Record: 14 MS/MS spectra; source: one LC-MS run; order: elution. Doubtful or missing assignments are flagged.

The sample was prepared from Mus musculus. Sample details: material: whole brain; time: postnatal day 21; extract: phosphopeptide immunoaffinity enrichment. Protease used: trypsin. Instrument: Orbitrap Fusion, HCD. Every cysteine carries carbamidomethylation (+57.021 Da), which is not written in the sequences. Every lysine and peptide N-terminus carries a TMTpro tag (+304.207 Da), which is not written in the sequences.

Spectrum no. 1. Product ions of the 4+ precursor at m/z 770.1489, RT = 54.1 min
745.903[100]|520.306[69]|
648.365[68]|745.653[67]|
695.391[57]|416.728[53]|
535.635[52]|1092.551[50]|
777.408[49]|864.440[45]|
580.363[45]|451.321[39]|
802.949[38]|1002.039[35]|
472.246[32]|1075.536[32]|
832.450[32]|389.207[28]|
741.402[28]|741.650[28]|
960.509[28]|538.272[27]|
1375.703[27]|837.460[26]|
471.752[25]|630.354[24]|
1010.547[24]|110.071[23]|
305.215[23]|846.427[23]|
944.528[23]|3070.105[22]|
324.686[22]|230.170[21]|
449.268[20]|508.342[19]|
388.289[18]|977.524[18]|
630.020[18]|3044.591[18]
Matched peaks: 451.32 [y1 +K], 580.36 [y2 +E], 695.39 [y3 +D], 832.45 [y4 +H], 416.73 [y4^2], 960.51 [y5 +Q], 1075.54 [y6 +N(deam)], 538.27 [y6^2], 802.95 [y8^2 +PK], 535.64 [y8^3], 449.27 [b2 +GS], 520.31 [b3 +A], 648.37 [b4 +Q], 777.41 [b5 +E], 864.44 [b6 +S], 977.52 [b7 +L], 1092.55 [b8 +D], 471.75 [y5-18^2], 472.25 [y5-17^2], 745.90 [y7-17^2], 837.46 [y9-98^2], 944.53 [y11-98^2], 630.35 [b4-18], 846.43 [b6-18], 1375.70 [b11-98], 1010.55 [b14-98^2], 745.65 [precursor-98^4], 110.07 [H immonium], 305.22 [tag ion]
Match: GSAQESLDTIS(ph)PKN(deam)QHDEK
ID confidence: 0.90
Modified residues: phosphorylation on S11 and deamidation on N14
Measured neutral mass: 3076.566 Da

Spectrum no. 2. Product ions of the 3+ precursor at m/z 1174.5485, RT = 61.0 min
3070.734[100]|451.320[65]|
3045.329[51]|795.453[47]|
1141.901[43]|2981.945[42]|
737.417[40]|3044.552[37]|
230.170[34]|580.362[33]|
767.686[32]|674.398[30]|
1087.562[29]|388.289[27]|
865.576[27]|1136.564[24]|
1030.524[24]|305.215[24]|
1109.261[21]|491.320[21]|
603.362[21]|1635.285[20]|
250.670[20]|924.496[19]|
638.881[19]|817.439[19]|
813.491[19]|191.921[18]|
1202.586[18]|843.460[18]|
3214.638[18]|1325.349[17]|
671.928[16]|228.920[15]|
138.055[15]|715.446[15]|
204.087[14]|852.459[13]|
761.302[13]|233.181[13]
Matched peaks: 451.32 [y1 +K], 580.36 [y2 +E], 795.45 [y4 +SQ], 924.50 [y5 +E], 1087.56 [y6 +Y], 1202.59 [y7 +D], 865.58 [b2 +QK], 603.36 [b5^2 +PEN], 638.88 [b6^2 +A], 674.40 [b7^2 +A], 737.42 [b9-98^2], 843.46 [b11-98^2], 1141.90 [precursor-98^3], 305.22 [tag ion]
Match: QKPENAAGS(ph)PDEEDYDYESQEK
ID confidence: 0.99
Modified residues: phosphorylation on S9
Measured neutral mass: 3520.624 Da

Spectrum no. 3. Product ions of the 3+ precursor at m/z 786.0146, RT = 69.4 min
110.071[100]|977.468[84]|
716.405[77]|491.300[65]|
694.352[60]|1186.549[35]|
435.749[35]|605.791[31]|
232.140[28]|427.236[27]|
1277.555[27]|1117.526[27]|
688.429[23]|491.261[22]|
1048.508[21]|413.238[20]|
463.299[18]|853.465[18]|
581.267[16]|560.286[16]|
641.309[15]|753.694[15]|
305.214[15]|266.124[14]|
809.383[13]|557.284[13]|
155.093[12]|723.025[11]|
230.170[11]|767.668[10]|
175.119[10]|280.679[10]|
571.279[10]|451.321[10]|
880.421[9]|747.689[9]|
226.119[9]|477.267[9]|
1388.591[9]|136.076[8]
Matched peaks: 175.12 [y1 +R], 232.14 [y2 +G], 581.27 [y5 +GYE], 694.35 [y6 +L], 809.38 [y7 +D], 880.42 [y8 +A], 977.47 [y9 +P], 1048.51 [y10 +A], 716.41 [b3 +WPQ], 853.47 [b4 +H], 427.24 [b4^2], 491.26 [b5^2 +Q], 571.28 [b6^2 +C], 1117.53 [y11-98], 1277.56 [y12-98], 605.79 [b7-98^2], 641.31 [b8-98^2], 463.30 [a1], 226.12 [PQ internal], 266.12 [QH internal], 110.07 [H immonium], 136.08 [Y immonium], 305.21 [tag ion]
Match: WPQHQCS(ph)APADLGYEGR
ID confidence: 0.99
Modified residues: phosphorylation on S7
Measured neutral mass: 2355.022 Da

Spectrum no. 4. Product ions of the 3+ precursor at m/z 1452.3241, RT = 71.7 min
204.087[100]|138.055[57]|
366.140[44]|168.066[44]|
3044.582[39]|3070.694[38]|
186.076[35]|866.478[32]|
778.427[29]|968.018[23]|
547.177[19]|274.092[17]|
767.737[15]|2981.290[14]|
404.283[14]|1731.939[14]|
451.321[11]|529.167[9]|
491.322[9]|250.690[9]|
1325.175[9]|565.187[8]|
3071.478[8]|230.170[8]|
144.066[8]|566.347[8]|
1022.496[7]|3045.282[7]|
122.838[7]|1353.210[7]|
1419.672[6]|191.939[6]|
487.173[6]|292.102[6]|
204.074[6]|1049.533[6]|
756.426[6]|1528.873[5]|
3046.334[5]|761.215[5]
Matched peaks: 451.32 [y1 +K], 566.35 [y2 +D], 778.43 [y4 +PD], 1022.50 [y6 +ED], 404.28 [b1 +V]
Match: VSPS(ph)PSQESLSSSKSDTDM(ox)GVCSGTDEDPDDK isolated at M+2
ID confidence: 0.25
Alternatives: VSPSPS(ph)QESLSSSKSDTDM(ox)GVCSGTDEDPDDK isolated at M+2 (0.05)
The doubt is over which residue is modified.
Measured neutral mass: 4353.950 Da (M+2 peak)

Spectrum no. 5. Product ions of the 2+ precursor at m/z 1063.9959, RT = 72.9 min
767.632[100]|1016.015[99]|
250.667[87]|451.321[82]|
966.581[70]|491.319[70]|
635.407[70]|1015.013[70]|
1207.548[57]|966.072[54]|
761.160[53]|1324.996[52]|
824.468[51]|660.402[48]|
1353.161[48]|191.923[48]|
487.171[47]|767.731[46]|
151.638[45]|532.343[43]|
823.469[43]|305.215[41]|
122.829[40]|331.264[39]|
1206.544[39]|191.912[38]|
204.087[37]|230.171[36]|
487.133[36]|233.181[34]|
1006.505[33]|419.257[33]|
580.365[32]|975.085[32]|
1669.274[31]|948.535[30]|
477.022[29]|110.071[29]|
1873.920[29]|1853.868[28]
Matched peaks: 451.32 [y1 +K], 580.37 [y2 +E], 419.26 [b1 +N], 532.34 [b2 +L], 660.40 [b3 +Q], 823.47 [b4 +Y], 1206.54 [y8-98], 1015.01 [precursor-98^2], 305.22 [tag ion], 1207.55 [y8-98 iso1]
Match: NLQYPDDS(ph)DDEK
ID confidence: 0.99
Modified residues: phosphorylation on S8
Measured neutral mass: 2125.977 Da

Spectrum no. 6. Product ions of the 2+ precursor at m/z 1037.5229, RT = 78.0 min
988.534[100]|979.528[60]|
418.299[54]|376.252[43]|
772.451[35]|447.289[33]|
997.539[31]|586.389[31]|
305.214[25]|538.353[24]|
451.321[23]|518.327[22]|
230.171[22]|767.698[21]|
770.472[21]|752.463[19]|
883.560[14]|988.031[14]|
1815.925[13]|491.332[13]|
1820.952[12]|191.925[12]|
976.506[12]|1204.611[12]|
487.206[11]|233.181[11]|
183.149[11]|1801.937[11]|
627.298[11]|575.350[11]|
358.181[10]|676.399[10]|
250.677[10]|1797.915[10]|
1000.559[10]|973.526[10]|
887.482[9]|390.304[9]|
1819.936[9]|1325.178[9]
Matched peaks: 451.32 [y1 +K], 538.35 [y2 +S], 772.45 [y4 +SF], 887.48 [y5 +D], 1000.56 [y6 +L], 376.25 [b1 +A], 447.29 [b2 +A], 518.33 [b3 +A], 575.35 [b4 +G], 676.40 [b5 +T], 976.51 [b9-98], 1204.61 [b11-98], 988.53 [precursor-98^2], 305.21 [tag ion]
Match: AAAGTS(ph)GSSLDSFSK
ID confidence: 0.55
Alternatives: AAAGTSGSS(ph)LDSFSK (0.20); AAAGTSGS(ph)SLDSFSK (0.20)
The doubt is over which residue is modified.
Measured neutral mass: 2073.031 Da

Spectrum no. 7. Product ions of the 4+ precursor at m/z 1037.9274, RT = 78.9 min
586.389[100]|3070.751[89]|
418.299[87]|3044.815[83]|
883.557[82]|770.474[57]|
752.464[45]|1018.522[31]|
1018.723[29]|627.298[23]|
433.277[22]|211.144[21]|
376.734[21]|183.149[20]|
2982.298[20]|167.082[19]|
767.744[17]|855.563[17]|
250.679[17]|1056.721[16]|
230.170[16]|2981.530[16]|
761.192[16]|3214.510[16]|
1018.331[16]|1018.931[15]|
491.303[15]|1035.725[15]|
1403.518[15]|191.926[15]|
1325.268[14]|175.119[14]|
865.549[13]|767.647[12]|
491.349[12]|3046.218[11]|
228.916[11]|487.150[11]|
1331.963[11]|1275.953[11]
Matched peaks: 175.12 [y1 +R], 627.30 [y5], 1403.52 [y11], 418.30 [b1 +L], 586.39 [b3 +PA], 770.47 [b5 +PS], 883.56 [b6 +L], 1275.95 [y22-98^2], 752.46 [b5-18], 865.55 [b6-18], 855.56 [a6], 183.15 [LP-28 internal], 211.14 [LP internal]
Match: LPAPSLPLM(ox)MEGNGN(deam)GHEHCS(ph)DCENEEDNSHNR
ID confidence: 0.45
Alternatives: LPAPSLPLM(ox)MEGN(deam)GNGHEHCS(ph)DCENEEDNSHNR (0.40)
Measured neutral mass: 4147.680 Da

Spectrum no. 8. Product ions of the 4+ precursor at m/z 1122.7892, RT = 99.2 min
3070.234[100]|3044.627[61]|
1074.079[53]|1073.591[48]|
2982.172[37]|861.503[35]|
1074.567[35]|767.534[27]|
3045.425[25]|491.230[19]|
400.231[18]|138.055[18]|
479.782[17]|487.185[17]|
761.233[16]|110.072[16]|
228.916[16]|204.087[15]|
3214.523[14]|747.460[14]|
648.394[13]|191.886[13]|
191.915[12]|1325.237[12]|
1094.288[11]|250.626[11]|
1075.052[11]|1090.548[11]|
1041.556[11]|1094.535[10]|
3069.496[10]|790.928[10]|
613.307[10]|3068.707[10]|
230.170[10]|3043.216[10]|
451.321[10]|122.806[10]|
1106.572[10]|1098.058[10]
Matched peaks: 400.23 [y3 +PQR], 3045.43 [y26], 648.39 [b3 +ELT], 747.46 [b4 +V], 861.50 [b5 +N], 613.31 [y6-98], 1098.06 [precursor-98^4], 110.07 [H immonium]
Match: ELTVNPAAAGDVHPIM(ox)HHPPSQIDDLETQWGVGSS(ph)PQR isolated at M+1
ID confidence: 0.45
Alternatives: ELTVNPAAAGDVHPIM(ox)HHPPSQIDDLETQWGVGS(ph)SPQR isolated at M+1 (0.10)
The doubt is over which residue is modified.
Measured neutral mass: 4487.128 Da (M+1 peak)

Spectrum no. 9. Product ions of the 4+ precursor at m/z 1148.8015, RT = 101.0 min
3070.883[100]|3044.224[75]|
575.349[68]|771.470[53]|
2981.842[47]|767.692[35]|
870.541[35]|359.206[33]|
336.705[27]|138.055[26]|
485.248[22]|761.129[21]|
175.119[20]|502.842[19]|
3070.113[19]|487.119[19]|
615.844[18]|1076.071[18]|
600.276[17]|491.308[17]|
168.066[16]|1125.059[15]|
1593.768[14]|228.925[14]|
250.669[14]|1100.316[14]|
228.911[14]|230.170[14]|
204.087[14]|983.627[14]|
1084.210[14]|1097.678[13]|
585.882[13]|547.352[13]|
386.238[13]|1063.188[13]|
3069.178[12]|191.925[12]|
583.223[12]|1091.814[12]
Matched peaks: 175.12 [y1 +R], 359.21 [y3 +PS], 583.22 [y5 +GS(ph)], 575.35 [b3 +GNV], 771.47 [b5 +PV], 870.54 [b6 +V], 983.63 [b7 +L], 1097.68 [b8 +N], 485.25 [y5-98], 547.35 [a3]
Match: GNVPVVLNNPYSENEQS(ph)PASGKQS(ph)PTKNGS(ph)PSR
ID confidence: 0.30
Alternatives: GNVPVVLNNPYS(ph)ENEQS(ph)PASGKQSPTKNGS(ph)PSR (0.10); GNVPVVLNNPYSENEQS(ph)PAS(ph)GKQSPTKNGS(ph)PSR (0.10); GNVPVVLNNPYS(ph)ENEQSPASGKQS(ph)PTKNGS(ph)PSR (0.10)
The doubt is over which residue is modified.
Measured neutral mass: 4591.177 Da

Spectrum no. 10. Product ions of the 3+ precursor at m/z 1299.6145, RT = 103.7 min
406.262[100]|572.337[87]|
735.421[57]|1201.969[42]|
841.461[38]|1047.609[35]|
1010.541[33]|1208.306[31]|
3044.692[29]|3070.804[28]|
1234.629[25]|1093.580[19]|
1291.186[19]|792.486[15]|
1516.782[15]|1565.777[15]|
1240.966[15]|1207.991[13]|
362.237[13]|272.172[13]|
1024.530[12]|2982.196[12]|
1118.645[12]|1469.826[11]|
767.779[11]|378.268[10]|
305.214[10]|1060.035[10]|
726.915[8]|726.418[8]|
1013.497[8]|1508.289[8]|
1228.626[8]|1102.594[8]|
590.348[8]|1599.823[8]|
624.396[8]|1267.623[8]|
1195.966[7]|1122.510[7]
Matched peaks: 272.17 [y2 +PR], 624.40 [y5 +PVR], 792.49 [y7 +PA], 1047.61 [y10 +PAS], 1118.65 [y11 +A], 1469.83 [y14 +HTL], 735.42 [y14^2], 406.26 [b1 +T], 1122.51 [b7], 726.42 [y14-18^2], 726.92 [y14-17^2], 1010.54 [y20-17^2], 572.34 [b3-98], 1024.53 [b7-98], 378.27 [a1], 305.21 [tag ion]
Match: TPS(ph)PPEEPS(ph)PLPS(ph)PTASPNHTLAPASPAPVRPR
ID confidence: 0.25
Alternatives: TPS(ph)PPEEPS(ph)PLPSPTAS(ph)PNHTLAPASPAPVRPR (0.15); TPS(ph)PPEEPSPLPS(ph)PTAS(ph)PNHTLAPASPAPVRPR (0.10); TPS(ph)PPEEPS(ph)PLPSPTASPNHT(ph)LAPASPAPVRPR (0.05)
The doubt is over which residue is modified.
Measured neutral mass: 3895.822 Da

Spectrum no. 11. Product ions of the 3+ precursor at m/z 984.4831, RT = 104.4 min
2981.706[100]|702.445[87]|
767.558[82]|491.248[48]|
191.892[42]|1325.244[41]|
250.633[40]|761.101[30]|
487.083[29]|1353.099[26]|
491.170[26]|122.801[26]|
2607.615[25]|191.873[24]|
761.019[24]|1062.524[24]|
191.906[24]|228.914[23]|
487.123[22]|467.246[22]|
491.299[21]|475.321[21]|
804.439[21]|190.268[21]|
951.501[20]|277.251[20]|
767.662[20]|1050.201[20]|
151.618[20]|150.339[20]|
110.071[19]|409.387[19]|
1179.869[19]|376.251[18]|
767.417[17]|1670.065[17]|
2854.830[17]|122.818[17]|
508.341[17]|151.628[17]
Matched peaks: 508.34 [y2 +GK], 702.45 [y4 +PP], 376.25 [b1 +A], 475.32 [b2 +V], 804.44 [b5 +EAE], 1062.52 [b7 +EE], 110.07 [H immonium]
Match: AVEAEEELTVAYGYDHS(ph)PPGK isolated at M+1
ID confidence: 0.50
Alternatives: AVEAEEELTVAYGY(ph)DHSPPGK isolated at M+1 (0.20); AVEAEEELTVAY(ph)GYDHSPPGK isolated at M+1 (0.10); AVEAEEELT(ph)VAYGYDHSPPGK isolated at M+1 (0.05)
The doubt is over which residue is modified.
Measured neutral mass: 2950.427 Da (M+1 peak)

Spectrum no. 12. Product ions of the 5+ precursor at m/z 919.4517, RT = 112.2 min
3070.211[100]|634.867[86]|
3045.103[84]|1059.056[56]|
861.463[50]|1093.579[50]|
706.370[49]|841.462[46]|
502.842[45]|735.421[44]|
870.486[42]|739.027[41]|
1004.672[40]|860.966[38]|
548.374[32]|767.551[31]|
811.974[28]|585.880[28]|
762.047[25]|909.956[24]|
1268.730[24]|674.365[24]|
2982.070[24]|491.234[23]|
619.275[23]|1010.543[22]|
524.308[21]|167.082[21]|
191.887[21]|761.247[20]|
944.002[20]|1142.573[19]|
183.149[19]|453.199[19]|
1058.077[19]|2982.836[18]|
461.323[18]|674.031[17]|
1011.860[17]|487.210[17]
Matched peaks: 524.31 [y10^2], 735.42 [y14^2], 1059.06 [y20^2], 706.37 [y20^3], 461.32 [b3^2 +IAK], 909.96 [b10^2], 1004.67 [b4-98], 502.84 [b4-98^2], 1268.73 [b6-98], 634.87 [b6-98^2], 860.97 [b10-98^2], 1058.08 [b14-98^2], 453.20 [PPEE internal], 861.46 [b10-98^2 iso1]
Match: IAKT(ph)PS(ph)PPEEPSPLPS(ph)PTAS(ph)PNHTLAPASPAPVRPR
ID confidence: 0.35
Alternatives: IAKT(ph)PS(ph)PPEEPS(ph)PLPSPTAS(ph)PNHTLAPASPAPVRPR (0.05); IAKT(ph)PS(ph)PPEEPS(ph)PLPS(ph)PTASPNHTLAPASPAPVRPR (0.05)
The doubt is over which residue is modified.
Measured neutral mass: 4592.222 Da

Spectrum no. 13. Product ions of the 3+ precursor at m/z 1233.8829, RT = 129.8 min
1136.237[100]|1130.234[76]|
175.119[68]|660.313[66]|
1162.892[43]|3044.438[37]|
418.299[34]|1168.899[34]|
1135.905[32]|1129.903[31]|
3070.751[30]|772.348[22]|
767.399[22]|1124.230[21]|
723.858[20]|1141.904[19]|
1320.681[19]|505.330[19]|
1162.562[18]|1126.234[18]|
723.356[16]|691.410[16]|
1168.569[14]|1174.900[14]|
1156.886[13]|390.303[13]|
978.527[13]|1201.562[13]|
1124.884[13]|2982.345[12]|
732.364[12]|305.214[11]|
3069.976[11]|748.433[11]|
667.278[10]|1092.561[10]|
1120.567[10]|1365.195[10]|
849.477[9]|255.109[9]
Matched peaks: 175.12 [y1 +R], 660.31 [y5], 418.30 [b1 +L], 505.33 [b2 +S], 691.41 [b3 +W], 748.43 [b4 +G], 849.48 [b5 +T], 978.53 [b6 +E], 1092.56 [b7 +N], 1320.68 [b9 +LD], 667.28 [y11-98^2], 772.35 [y13-98^2], 390.30 [a1], 305.21 [tag ion]
Match: LSWGTENLDNVALSSS(ph)PIHS(ph)GRSS(ph)PCLDR
ID confidence: 0.35
Alternatives: LSWGTENLDNVALSSS(ph)PIHSGRS(ph)S(ph)PCLDR (0.25); LSWGTENLDNVALS(ph)SSPIHS(ph)GRSS(ph)PCLDR (0.05); LSWGTENLDNVALSS(ph)SPIHS(ph)GRSS(ph)PCLDR (0.05)
The doubt is over which residue is modified.
Measured neutral mass: 3698.627 Da

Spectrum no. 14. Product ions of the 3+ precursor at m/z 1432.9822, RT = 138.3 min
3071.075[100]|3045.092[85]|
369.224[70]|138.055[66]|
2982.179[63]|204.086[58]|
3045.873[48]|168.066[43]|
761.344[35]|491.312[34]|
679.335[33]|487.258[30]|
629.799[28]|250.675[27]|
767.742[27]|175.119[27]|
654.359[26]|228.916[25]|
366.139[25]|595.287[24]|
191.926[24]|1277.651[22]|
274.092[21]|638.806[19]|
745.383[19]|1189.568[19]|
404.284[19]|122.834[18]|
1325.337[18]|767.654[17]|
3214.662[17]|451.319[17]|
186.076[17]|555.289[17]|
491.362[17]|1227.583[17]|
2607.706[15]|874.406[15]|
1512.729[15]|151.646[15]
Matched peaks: 175.12 [y1 +R], 369.22 [y3 +PP], 555.29 [y5 +GE], 654.36 [y6 +V], 1227.58 [y11], 1189.57 [b7], 595.29 [b7^2], 629.80 [b8-98^2], 679.34 [b9-98^2]
Match: LNEHMMES(ph)VLISDSPNNSEGDVGDLGCLQDVGEPPR isolated at M+2
ID confidence: 0.55
Alternatives: LNEHMMESVLISDS(ph)PNNSEGDVGDLGCLQDVGEPPR isolated at M+2 (0.20); LNEHMMESVLIS(ph)DSPNNSEGDVGDLGCLQDVGEPPR isolated at M+2 (0.05)
The doubt is over which residue is modified.
Measured neutral mass: 4295.925 Da (M+2 peak)